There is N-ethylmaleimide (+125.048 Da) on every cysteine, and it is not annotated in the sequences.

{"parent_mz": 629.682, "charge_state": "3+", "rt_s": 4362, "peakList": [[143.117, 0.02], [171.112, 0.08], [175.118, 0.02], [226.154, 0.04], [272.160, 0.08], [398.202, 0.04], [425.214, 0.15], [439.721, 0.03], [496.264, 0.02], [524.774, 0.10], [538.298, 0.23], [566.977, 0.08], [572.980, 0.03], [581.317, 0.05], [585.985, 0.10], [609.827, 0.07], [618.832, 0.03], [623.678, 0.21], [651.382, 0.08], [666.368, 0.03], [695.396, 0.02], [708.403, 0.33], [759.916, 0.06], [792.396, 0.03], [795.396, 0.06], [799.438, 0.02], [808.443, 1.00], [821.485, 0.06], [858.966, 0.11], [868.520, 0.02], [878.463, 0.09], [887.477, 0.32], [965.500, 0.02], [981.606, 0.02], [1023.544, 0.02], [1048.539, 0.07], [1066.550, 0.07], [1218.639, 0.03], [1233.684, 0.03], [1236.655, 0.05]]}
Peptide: LGTPERPLSDLGLLSYR
Confidence: 99%
Modifications: none
Bonds covered: 13 of 16
Measured neutral mass: 1886.024 Da
Order taken from the database: P7-L8, S9-D10, S15-Y16
Assignments: 808.443 y14++ | 708.403 y6 | 887.477 y16++ | 538.298 y4 | 623.678 p-H2O+++ | 425.214 y3 | 858.966 y15++ | 524.774 b10-H2O++ | 272.160 b3 | 171.112 b2 | 651.382 y5 | 1066.550 b10 | 1048.539 b10-H2O | 609.827 b12-H2O++ | 759.916 y13++ | 821.485 y7 | 1236.655 b12 | 581.317 b11-H2O++ | 572.980 y15+++ | 618.832 b12++ | 666.368 b13-H2O++ | 1218.639 b12-H2O | 1233.684 y11 | 1023.544 y9 | 695.396 y12++ | 143.117 a2 | 799.438 y14-H2O++ | 175.118 y1

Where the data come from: Species listed for the study: Yarrowia lipolytica and Rhodotorula toruloides. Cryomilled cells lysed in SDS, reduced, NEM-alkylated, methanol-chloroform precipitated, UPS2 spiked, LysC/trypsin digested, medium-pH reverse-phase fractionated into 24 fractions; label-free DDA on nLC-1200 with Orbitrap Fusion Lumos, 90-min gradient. Proteolysis: trypsin. MS/MS fragmentation: HCD.